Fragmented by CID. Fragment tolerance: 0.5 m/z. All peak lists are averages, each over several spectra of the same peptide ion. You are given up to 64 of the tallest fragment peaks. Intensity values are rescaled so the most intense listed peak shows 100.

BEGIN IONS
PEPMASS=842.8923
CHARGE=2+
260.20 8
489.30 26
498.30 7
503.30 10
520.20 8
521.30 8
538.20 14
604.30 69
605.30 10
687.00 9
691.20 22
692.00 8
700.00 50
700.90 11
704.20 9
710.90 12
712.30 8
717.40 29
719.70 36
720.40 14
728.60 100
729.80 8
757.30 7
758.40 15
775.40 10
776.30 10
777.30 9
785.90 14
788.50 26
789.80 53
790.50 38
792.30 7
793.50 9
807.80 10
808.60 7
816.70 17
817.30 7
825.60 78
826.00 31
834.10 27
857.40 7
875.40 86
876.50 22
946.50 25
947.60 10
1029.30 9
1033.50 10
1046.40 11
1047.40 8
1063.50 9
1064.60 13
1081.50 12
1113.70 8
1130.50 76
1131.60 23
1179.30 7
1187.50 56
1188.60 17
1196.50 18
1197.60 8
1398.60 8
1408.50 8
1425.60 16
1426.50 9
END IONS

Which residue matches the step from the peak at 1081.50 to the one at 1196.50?
The step is 115.00; aspartate (D) has residue mass 115.03 and matches it.

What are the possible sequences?
NDGPNGPSASAIDNDLK - 99%

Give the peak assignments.
m/z 728.60: y15^2
m/z 875.40: y8
m/z 1130.50: y11
m/z 604.30: y5
m/z 1187.50: y12
m/z 700.00: y14^2
m/z 717.40: y6
m/z 834.10: p-H2O^2
m/z 489.30: y4
m/z 788.50: y7
m/z 946.50: y9
m/z 1131.60: y11 M+1
m/z 876.50: y8 M+1
m/z 1196.50: b13
m/z 1188.60: y12 M+1
m/z 1425.60: b15
m/z 785.90: y16^2
m/z 538.20: b6-NH3
m/z 1081.50: b12
m/z 605.30: y5 M+1
m/z 1033.50: y10
m/z 947.60: y9 M+1
m/z 1426.50: b15 M+1
m/z 1063.50: b12-H2O
m/z 260.20: y2
m/z 1408.50: b15-NH3
m/z 1113.70: y11-NH3
m/z 1197.60: b13 M+1
m/z 1398.60: y14
m/z 792.30: b9-H2O
m/z 498.30: b5
m/z 857.40: y8-H2O